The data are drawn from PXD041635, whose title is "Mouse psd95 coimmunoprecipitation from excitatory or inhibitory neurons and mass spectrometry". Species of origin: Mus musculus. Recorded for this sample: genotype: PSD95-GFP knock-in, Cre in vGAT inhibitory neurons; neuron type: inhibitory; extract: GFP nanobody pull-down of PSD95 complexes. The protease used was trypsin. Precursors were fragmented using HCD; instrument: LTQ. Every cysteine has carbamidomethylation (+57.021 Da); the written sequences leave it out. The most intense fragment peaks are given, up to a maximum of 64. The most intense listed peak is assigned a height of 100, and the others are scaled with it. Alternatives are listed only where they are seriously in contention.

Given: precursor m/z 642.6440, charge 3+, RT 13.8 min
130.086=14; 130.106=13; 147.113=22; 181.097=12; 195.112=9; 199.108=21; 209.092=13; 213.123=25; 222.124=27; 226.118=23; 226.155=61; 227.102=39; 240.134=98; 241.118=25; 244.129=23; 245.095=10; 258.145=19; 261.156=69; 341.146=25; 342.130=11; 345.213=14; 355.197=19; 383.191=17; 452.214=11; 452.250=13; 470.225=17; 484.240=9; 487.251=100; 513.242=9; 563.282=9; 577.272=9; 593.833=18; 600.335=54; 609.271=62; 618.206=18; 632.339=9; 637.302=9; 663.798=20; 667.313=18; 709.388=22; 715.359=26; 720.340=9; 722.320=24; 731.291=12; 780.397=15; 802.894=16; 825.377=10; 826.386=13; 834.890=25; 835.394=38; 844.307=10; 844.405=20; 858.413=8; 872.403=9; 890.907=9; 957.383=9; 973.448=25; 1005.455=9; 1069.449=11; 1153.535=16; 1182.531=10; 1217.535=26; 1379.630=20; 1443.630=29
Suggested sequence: KEPKPEPM(+15.99)EEDLPENK (confidence 99%)
Formula: C82H132N20O31S | Precursor mass error: +0.7 ppm | Matched intensity: 76% | Cleavages seen: 11 of 15 | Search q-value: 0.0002 | Source protein: Stress-induced-phosphoprotein 1 (Stip1, Q60864) | Location: 207-222
Fragment assignments: 130.086 = y(1)-17, 147.113 = y(1), 199.108 = int. EP-28, 209.092 = int. EP-18, 226.155 = int. PK, 227.102 = int. EP, 240.134 = b(2)-18, 241.118 = b(2)-17, 244.129 = y(4)^2, 245.095 = int. PM(+15.99), 258.145 = b(2), 261.156 = y(2), 341.146 = int. PEN, 355.197 = b(3), 452.250 = int. EPKP, 470.225 = y(4)-17, 487.251 = y(4), 577.272 = y(10)-64^2, 600.335 = y(5), 609.271 = y(10)^2, 618.206 = int. PM(+15.99)EED, 663.798 = b(11)^2, 709.388 = b(6), 715.359 = y(6), 720.340 = b(12)^2, 722.320 = y(12)^2, 731.291 = int. PM(+15.99)EEDL, 802.894 = y(14)-64^2, 826.386 = y(7)-18, 834.890 = y(14)^2, 835.394 = y(14)^2+i, 844.405 = y(7), 890.907 = y(15)-17^2, 973.448 = y(8), 1153.535 = y(10)-64, 1217.535 = y(10), 1379.630 = y(12)-64, 1443.630 = y(12)